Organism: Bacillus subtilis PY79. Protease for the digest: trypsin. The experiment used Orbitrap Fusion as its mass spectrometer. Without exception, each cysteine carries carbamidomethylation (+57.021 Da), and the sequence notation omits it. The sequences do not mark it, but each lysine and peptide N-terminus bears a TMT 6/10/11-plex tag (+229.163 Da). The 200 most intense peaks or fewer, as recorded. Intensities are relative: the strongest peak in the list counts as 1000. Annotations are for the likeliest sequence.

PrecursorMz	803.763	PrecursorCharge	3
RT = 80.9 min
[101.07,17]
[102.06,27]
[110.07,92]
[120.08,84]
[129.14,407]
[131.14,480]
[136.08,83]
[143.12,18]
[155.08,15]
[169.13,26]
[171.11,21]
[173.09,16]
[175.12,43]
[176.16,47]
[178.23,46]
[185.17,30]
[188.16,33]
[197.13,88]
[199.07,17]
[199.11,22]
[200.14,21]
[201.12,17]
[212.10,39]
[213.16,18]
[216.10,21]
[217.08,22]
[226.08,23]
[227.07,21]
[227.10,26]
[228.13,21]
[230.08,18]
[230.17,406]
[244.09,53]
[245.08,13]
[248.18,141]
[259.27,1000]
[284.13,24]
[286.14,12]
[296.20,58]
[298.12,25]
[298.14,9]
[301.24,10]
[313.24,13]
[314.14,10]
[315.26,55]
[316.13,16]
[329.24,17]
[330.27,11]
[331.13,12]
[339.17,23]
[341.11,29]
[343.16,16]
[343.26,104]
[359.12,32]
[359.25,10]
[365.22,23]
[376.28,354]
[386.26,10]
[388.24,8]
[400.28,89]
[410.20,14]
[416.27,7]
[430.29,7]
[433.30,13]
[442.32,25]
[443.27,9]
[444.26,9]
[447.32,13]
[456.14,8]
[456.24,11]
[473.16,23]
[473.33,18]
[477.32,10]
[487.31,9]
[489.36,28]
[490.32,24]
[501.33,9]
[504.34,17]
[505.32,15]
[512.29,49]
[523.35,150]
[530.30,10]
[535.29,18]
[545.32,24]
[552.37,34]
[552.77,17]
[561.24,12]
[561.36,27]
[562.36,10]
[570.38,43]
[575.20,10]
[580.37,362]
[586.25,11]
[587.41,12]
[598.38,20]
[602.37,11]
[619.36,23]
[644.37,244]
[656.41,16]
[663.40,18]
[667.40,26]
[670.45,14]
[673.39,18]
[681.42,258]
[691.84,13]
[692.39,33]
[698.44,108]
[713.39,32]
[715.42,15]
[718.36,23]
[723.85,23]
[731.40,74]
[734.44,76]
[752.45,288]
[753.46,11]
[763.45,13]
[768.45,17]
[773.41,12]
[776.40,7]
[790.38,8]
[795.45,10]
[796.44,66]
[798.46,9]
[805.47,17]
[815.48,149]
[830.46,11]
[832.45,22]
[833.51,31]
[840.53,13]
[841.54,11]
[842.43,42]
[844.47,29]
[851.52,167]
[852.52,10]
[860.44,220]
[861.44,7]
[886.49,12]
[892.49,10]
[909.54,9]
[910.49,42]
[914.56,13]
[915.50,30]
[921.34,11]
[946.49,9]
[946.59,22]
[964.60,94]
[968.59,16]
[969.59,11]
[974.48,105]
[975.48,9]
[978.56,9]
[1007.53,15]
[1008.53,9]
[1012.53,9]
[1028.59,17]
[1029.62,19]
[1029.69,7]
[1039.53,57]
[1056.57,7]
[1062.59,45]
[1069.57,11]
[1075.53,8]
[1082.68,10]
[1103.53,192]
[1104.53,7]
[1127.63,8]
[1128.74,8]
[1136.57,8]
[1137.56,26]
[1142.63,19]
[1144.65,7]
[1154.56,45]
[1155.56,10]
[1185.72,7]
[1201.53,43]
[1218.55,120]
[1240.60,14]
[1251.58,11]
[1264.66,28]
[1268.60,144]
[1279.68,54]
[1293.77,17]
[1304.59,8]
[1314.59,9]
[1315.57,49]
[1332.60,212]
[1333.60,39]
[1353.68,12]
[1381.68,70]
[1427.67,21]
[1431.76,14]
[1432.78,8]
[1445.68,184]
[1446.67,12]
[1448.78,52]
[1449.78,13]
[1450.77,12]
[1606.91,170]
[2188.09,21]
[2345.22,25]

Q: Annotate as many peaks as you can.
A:
376.28 y1 +K
523.35 y2 +F
580.37 y3 +G
681.42 y4 +T
752.45 y5 +A
851.52 y6 +V
964.60 y7 +L
343.26 b1 +I
400.28 b2 +G
644.37 b4 +PM(+15.99)
731.40 b5 +S
860.44 b6 +E
974.48 b7 +N
1103.53 b8 +E
1218.55 b9 +D
1332.60 b10 +N
1445.68 b11 +I
359.25 y1-NH3
562.36 y3-H2O
663.40 y4-H2O
734.44 y5-H2O
833.51 y6-H2O
946.59 y7-H2O
667.40 b5-CH4SO
713.39 b5-H2O
796.44 b6-CH4SO
842.43 b6-H2O
910.49 b7-CH4SO
1039.53 b8-CH4SO
1154.56 b9-CH4SO
1201.53 b9-NH3
1268.60 b10-CH4SO
1314.59 b10-H2O
1315.57 b10-NH3
1381.68 b11-CH4SO
1427.67 b11-H2O
315.26 a1
832.45 a6
946.49 a7
1075.53 a8
1304.59 a10
143.12 internal VA-CO
155.08 internal GP
171.11 internal VA
173.09 internal AT
185.17 internal LV-CO
199.07 internal SE-H2O
200.14 internal NI-CO
213.16 internal LV
216.10 internal EN-CO
217.08 internal SE
226.08 internal EN-H2O
227.07 internal ED-H2O
228.13 internal NI
230.08 internal DN
244.09 internal EN
245.08 internal ED
331.13 internal SEN
341.11 internal NED-H2O
343.16 internal DNI
359.12 internal NED
456.24 internal DNIL
473.16 internal NEDN
102.06 imm E
120.08 imm F
230.17 whole tag
129.14 tag reporter
131.14 tag reporter
753.46 y5 13C
852.52 y6 13C
861.44 b6 13C
975.48 b7 13C
1104.53 b8 13C
1155.56 b9-CH4SO 13C
1333.60 b10 13C
1446.67 b11 13C

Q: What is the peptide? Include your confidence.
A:
1. IGPM(+15.99)SENEDNILVATGFK (confidence 0.99)

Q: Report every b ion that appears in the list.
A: b1, b2, b4, b5, b6, b7, b8, b9, b10 and b11.

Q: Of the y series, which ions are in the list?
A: y1, y2, y3, y4, y5, y6 and y7.

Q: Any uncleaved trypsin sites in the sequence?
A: There are none.

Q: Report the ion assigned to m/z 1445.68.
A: Peak at m/z 1445.68, assigned b11: the first 11 residues (IGPMSENEDNI), charge 1+.